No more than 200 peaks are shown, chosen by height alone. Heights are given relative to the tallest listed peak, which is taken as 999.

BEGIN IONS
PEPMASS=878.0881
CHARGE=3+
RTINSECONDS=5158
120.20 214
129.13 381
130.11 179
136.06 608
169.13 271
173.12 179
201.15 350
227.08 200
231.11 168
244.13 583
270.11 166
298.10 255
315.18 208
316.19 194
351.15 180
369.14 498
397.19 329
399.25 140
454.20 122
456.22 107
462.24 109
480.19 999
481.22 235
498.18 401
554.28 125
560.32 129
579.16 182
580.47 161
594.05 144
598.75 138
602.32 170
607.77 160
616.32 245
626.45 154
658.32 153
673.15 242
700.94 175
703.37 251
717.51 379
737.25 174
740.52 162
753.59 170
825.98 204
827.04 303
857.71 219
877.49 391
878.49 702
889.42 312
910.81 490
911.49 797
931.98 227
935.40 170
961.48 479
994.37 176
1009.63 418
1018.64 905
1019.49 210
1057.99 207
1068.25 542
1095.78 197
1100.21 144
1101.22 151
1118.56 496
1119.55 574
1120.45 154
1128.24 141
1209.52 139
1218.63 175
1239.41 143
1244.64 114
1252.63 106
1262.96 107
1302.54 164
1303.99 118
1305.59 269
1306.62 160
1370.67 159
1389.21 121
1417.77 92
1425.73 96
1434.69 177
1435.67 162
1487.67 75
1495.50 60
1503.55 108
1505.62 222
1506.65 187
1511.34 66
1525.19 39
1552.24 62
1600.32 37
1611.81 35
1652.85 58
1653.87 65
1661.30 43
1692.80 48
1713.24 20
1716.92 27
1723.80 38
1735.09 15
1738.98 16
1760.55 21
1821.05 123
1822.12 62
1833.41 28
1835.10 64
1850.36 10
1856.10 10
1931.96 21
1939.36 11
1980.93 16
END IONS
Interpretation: [Gln->pyro-Glu]-QDAVTVNTPAFAESVTEGDVRWEK - confident
Modified residues: cyclisation to pyroglutamate on the N-terminus; Formula: C115H174N30O41; Mass error: -1.1 ppm; Intensity explained: 47%; Bonds covered: 16 of 23; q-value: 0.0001; Residues the ladder does not order: Q1-D2, V6-N7, T16-E17, G18-D19, V20-R21, W22-K24
Annotation: 462.24 y3 +WEK; 717.51 y5 +VR; 889.42 y7 +GD; 1119.55 y9 +TE; 560.32 y9^2; 1218.63 y10 +V; 1305.59 y11 +S; 1434.69 y12 +E; 1505.62 y13 +A; 753.59 y13^2; 1652.85 y14 +F; 827.04 y14^2; 1723.80 y15 +A; 910.81 y16^2 +P; 607.77 y16^3; 961.48 y17^2 +T; 1068.25 y19^2 +VN; 1118.56 y20^2 +T; 227.08 b2 +[Gln->pyro-Glu]-QD; 298.10 b3 +A; 397.19 b4 +V; 498.18 b5 +T; 129.13 y1-18; 1487.67 y13-18; 1009.63 y18-18^2; 480.19 b5-18; 270.11 a3; 369.14 a4; 1018.64 y18^2 or y8; 120.20 F immonium; 1120.45 y9 M+1; 1306.62 y11 M+1; 1435.67 y12 M+1; 1506.65 y13 M+1; 1653.87 y14 M+1

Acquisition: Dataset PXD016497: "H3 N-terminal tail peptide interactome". The biological source of the sample is Xenopus laevis. The peptides come from proteins digested with trypsin. Precursors were fragmented using HCD; instrument: Orbitrap Fusion. Fragment m/z values are accurate only to about 0.5.